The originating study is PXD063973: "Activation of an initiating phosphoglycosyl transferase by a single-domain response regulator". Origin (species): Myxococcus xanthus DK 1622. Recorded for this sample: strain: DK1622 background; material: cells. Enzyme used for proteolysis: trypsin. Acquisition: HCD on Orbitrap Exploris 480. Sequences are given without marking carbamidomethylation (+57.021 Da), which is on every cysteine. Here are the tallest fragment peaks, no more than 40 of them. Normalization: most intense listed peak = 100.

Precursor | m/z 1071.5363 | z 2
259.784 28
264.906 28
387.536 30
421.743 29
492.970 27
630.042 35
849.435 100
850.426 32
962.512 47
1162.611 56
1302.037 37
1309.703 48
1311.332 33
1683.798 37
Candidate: MTLLSGDDFTVLPFIACGGK
ID confidence: high, 90%
PTMs: only the fixed ones; Elemental formula: C96H152N22O29S2; Error: +2.0 ppm; Protein match: 4-hydroxy-tetrahydrodipicolinate synthase (dapA, Q1CZV8); Taxon: Myxococcus xanthus; Precursor neutral mass: 2141.058 Da; Stretches of unproven order: M1-L4, S5-D8, T10-V11, P13-K20
Peaks accounted for: 849.435 y8, 962.512 y9, 1162.611 y11, 1309.703 y12, 1683.798 y16